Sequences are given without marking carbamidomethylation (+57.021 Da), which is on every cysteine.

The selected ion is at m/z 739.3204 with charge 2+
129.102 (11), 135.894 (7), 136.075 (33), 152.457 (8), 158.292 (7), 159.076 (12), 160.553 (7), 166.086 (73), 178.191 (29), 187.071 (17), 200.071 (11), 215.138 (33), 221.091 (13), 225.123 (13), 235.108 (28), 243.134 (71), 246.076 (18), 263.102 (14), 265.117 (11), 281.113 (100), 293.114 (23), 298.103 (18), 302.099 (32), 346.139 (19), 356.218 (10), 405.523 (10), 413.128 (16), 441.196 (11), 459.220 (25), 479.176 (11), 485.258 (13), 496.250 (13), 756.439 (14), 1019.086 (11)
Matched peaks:
- 136.08: imm. Y
- 159.08: internal-EG-CO
- 166.09: y1
- 187.07: internal-EG
- 215.14: a2
- 225.12: b2-H2O
- 235.11: internal-SF
- 243.13: b2
- 263.10: y2-H2O
- 265.12: internal-YE-CO
- 281.11: y2
- 293.11: internal-YE
- 302.10: internal-GED
- 356.22: b3
- 479.18: internal-YEGE
- 485.26: b4
Putative IDs:
- IEIESFYEGEDF (prob. 85%)
Modifications: none; Formula: C68H92N12O25; Calculated monoisotopic mass: 1476.6297 Da; Precursor error: -2.3 ppm; Matched intensity: 66%; Bonds covered: 5 of 11; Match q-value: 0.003; From protein: Endoplasmic reticulum chaperone BiP (HSPA5, P11021); Residues: 307-318; Cleavage: one end was not made by the enzyme

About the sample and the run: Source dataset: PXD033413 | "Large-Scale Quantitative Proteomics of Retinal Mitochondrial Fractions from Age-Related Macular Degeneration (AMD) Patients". Organism(s): Homo sapiens. Sample details: material: retinal pigment epithelium, organelle-enriched fraction; clinical group: early AMD (Minnesota Grading System stage 2). The peptides result from digestion with trypsin. MS instrument: Orbitrap Fusion Lumos.